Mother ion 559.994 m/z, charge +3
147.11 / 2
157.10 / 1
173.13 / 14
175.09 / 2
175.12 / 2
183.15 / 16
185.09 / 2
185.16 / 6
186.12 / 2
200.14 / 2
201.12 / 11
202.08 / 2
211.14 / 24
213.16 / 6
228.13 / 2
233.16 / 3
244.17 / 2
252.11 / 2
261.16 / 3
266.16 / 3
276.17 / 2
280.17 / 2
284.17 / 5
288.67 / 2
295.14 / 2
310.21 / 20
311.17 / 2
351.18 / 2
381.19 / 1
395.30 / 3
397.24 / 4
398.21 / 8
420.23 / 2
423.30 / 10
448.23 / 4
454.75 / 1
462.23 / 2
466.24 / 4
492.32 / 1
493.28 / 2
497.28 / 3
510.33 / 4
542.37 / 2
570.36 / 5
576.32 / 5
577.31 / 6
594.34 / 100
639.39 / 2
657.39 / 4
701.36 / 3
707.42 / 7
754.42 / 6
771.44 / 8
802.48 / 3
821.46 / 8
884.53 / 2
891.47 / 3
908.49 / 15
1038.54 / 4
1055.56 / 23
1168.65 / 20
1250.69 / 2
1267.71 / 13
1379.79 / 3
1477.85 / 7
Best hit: ISPLVLFSNLPVNHK
Reliability: secure
Other possibilities: nothing close
Formula: C79H128N20O20
Calculated mass: 1676.9614 Da
Bonds covered: 12 of 14
Source protein: Ashwin (Q922M7)
Position in protein: 149-163
Taxon: Mus musculus
Measured neutral mass: 1676.960 Da
Annotation: 147.11 -> y_1 | 157.10 -> int. SP-CO | 173.13 -> a_2 | 183.15 -> int. PL-CO | 185.09 -> int. SP | 185.16 -> int. LV-CO | 200.14 -> int. NL-CO | 201.12 -> b_2 | 202.08 -> int. SN | 211.14 -> int. PL | 213.16 -> int. LV | 228.13 -> int. NL | 233.16 -> int. LF-CO | 252.11 -> int. NH | 261.16 -> int. LF | 266.16 -> y_2-H2O | 280.17 -> b_3-H2O | 284.17 -> y_2 | 310.21 -> int. PLV | 311.17 -> int. PVN | 381.19 -> y_3-NH3 | 397.24 -> int. SPLV | 398.21 -> y_3 | 423.30 -> int. PLVL | 448.23 -> int. PVNH | 454.75 -> y_8²⁺ | 462.23 -> int. LFSN | 492.32 -> b_5-H2O | 497.28 -> y_4 | 510.33 -> b_5 | 570.36 -> int. PLVLF | 577.31 -> y_5-NH3 | 594.34 -> y_5 | 657.39 -> int. PLVLFS | 707.42 -> y_6 | 821.46 -> y_7 | 891.47 -> y_8-NH3 | 908.49 -> y_8 | 1038.54 -> y_9-NH3 | 1055.56 -> y_9 | 1168.65 -> y_10 | 1250.69 -> y_11-NH3 | 1267.71 -> y_11 | 1477.85 -> y_13

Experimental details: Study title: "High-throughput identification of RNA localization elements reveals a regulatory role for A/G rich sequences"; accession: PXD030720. Sample from Mus musculus. Conditions of this sample: material: RNA pull-down eluate from differentiated neuronal cell lysate; extract: desthiobiotinylated RNA affinity purification. The proteins had been digested by trypsin. The mass spectrometer used for acquisition was Q Exactive HF. The peak lists were processed by MaxQuant, which moves fragments of known charge to their 1+ m/z.